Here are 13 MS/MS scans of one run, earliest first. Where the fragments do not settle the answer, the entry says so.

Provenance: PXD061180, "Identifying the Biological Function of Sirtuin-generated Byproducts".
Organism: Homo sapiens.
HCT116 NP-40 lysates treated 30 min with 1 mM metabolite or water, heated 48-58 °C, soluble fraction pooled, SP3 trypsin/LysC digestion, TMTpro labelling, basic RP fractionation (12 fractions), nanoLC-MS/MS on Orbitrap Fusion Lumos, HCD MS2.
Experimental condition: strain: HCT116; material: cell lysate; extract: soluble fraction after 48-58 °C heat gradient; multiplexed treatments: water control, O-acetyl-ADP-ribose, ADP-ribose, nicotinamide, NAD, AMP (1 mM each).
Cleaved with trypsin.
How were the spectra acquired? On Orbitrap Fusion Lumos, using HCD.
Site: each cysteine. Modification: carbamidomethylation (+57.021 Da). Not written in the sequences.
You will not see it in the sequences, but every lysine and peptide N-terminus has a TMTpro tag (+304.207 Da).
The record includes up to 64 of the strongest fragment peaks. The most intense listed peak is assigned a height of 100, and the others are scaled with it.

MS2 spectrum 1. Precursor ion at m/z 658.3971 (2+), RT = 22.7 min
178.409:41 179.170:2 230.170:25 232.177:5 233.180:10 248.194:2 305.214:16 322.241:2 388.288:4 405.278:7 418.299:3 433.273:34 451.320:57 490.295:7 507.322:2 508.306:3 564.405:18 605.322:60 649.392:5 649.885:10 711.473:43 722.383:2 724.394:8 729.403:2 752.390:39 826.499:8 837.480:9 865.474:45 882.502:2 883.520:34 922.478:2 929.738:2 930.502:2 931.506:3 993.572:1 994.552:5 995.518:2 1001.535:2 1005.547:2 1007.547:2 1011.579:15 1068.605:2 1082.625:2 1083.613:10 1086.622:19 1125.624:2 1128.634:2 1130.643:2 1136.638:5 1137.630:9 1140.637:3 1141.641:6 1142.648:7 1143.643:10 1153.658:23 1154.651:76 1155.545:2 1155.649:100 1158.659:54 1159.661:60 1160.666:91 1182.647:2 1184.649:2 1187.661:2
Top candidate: none found

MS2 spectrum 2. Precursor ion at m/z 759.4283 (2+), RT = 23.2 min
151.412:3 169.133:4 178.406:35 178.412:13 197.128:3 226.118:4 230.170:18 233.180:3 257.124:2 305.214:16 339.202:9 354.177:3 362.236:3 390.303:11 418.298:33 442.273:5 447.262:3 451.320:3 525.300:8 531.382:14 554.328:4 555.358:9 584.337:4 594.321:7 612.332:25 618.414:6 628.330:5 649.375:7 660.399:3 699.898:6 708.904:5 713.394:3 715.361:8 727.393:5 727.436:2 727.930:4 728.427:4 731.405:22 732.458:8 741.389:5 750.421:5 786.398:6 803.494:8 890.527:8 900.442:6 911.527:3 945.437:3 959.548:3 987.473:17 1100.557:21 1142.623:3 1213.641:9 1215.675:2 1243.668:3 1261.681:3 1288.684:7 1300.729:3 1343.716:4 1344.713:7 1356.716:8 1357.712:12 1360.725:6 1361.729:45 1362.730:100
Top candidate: none found

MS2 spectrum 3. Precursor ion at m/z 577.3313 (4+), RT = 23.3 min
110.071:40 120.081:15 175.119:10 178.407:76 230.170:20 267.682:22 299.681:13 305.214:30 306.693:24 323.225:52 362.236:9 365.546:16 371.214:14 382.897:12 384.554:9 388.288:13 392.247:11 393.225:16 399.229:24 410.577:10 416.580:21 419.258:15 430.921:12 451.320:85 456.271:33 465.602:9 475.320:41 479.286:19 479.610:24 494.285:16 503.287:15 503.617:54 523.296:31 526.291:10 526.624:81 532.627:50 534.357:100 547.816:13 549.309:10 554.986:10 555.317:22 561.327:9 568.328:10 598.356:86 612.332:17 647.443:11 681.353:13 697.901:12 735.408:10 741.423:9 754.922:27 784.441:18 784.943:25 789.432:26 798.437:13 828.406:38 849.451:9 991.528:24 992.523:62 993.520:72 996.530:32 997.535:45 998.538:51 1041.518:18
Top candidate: unidentified

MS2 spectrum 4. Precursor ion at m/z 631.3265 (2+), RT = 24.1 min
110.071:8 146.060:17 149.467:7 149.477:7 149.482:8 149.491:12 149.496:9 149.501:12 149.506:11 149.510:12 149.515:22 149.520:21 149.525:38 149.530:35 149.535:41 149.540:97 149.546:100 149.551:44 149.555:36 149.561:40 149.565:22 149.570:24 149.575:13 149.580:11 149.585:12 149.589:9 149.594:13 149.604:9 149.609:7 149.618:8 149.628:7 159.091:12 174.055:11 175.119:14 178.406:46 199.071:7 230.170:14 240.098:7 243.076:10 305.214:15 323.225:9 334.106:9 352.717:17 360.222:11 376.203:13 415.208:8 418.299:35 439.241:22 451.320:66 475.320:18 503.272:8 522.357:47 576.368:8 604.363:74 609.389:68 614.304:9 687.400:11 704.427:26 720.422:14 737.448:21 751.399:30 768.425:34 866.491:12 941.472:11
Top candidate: unassigned

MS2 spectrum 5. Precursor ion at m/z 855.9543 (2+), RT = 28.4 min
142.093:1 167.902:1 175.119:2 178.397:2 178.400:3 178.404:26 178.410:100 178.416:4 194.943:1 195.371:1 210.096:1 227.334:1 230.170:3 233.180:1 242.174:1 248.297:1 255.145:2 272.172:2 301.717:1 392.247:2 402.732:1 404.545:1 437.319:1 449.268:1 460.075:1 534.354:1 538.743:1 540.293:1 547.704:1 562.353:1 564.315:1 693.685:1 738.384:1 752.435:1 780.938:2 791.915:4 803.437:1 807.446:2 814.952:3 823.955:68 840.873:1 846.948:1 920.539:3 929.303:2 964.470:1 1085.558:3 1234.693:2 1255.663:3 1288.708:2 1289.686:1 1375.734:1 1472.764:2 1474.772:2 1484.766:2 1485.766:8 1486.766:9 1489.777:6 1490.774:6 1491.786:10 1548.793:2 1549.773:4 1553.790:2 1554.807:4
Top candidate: SGLSSALGEM[Oxidation]VSPR - 75%
What each peak is: 175.119 y1, 272.172 y2, 392.247 b1, 449.268 b2, 562.353 b3, 807.446 b6, 920.539 b7, 255.145 y2-NH3, 1085.558 y11-CH4SO, 1255.663 y13-CH4SO, 1288.708 b11-CH4SO, 1375.734 b12-CH4SO, 534.354 a3, 823.955 precursor-CH4SO++, 846.948 precursor-H2O++

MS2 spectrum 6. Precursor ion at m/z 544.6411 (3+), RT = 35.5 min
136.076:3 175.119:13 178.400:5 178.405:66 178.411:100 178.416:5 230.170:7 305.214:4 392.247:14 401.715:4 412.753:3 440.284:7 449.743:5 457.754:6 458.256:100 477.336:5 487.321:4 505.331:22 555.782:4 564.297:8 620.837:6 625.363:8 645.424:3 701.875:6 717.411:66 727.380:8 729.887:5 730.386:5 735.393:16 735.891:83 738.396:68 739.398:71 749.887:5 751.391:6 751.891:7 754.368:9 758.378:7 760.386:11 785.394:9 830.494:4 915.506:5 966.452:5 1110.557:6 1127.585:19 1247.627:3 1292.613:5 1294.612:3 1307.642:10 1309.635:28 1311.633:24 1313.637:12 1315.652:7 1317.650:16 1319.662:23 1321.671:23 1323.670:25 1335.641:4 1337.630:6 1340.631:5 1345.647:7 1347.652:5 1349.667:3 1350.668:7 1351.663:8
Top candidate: not identified

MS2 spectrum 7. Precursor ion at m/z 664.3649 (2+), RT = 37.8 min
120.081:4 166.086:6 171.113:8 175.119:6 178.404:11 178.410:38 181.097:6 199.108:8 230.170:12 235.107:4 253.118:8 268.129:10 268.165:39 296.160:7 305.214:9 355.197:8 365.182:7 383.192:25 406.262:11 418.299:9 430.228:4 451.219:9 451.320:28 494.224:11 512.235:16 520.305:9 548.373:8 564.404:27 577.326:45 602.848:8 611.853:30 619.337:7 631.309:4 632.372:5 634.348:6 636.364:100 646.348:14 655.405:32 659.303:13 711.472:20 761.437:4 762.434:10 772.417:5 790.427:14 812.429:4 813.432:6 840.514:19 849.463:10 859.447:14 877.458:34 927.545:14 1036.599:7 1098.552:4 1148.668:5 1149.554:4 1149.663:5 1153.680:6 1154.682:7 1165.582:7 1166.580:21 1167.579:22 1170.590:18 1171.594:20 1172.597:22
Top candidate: not identified

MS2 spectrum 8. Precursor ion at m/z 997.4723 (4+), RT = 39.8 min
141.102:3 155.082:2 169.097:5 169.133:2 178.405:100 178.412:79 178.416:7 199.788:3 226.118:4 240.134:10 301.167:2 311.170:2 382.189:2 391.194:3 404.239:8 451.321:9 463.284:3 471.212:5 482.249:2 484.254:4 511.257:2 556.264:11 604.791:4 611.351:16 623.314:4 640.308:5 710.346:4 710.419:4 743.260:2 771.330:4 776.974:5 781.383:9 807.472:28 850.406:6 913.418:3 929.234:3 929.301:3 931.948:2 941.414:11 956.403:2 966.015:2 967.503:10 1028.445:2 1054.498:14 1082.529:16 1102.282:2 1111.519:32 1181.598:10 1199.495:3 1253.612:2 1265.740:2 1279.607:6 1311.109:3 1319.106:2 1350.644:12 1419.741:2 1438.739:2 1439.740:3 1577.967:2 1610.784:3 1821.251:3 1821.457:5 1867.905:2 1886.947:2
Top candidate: no confident match

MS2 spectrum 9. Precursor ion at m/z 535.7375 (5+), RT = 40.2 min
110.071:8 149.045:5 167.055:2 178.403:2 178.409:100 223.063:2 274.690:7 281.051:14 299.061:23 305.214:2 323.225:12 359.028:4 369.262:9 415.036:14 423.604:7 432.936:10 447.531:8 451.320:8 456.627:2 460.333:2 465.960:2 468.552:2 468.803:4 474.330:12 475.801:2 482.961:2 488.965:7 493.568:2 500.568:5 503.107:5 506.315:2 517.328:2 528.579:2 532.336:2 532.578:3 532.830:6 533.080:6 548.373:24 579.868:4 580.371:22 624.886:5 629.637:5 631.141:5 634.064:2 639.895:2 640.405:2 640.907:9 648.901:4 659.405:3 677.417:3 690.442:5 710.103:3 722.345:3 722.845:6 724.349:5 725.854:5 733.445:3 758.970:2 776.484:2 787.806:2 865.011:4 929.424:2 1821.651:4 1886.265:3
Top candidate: unassigned

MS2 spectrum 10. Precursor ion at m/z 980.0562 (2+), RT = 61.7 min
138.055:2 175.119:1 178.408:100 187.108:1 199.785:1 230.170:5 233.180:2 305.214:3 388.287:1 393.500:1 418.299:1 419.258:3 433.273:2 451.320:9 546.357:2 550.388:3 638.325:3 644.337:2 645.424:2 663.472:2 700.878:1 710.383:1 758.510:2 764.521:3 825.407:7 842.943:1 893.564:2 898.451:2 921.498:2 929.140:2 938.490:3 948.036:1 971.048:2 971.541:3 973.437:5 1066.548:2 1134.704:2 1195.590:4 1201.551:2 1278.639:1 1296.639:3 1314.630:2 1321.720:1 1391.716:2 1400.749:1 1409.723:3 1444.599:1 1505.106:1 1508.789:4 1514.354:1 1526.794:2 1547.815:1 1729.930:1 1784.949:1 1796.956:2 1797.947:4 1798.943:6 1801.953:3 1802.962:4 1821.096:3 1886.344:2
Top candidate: no confident match

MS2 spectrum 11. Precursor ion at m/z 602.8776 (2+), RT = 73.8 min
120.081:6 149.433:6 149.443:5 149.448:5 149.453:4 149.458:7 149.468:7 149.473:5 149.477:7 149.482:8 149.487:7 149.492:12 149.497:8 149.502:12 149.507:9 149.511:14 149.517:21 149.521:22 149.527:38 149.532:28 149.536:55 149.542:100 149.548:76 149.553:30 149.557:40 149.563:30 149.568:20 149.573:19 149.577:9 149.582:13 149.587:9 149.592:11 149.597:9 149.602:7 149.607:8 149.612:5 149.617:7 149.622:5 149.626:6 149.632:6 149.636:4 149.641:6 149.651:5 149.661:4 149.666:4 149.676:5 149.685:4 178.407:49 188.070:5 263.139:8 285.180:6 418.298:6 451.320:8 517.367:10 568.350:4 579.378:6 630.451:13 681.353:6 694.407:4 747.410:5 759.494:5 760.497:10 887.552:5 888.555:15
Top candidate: unknown

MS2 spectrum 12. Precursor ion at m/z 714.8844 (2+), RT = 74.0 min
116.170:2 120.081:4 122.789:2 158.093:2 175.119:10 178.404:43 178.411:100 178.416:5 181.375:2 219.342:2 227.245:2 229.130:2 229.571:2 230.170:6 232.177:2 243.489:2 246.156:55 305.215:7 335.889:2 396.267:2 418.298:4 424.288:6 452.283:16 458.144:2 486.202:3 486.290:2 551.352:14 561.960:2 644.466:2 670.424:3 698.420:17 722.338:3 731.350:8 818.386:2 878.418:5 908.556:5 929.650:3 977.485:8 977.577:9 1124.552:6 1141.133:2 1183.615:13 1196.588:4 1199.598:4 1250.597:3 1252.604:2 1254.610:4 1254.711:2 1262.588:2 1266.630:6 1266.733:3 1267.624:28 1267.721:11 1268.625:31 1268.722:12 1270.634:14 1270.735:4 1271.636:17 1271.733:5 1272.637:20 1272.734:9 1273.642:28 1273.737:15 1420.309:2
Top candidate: none found

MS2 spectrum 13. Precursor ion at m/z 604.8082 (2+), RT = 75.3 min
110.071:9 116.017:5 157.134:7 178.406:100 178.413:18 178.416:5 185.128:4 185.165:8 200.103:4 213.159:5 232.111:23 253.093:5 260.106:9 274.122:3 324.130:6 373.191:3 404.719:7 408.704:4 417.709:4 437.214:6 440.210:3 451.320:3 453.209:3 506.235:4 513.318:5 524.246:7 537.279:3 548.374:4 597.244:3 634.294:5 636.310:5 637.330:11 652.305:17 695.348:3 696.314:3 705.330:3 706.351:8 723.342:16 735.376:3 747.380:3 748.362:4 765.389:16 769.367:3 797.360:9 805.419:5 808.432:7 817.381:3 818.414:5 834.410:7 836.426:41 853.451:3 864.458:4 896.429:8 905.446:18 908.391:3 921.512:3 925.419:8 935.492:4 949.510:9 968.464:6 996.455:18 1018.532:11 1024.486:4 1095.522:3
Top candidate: not identified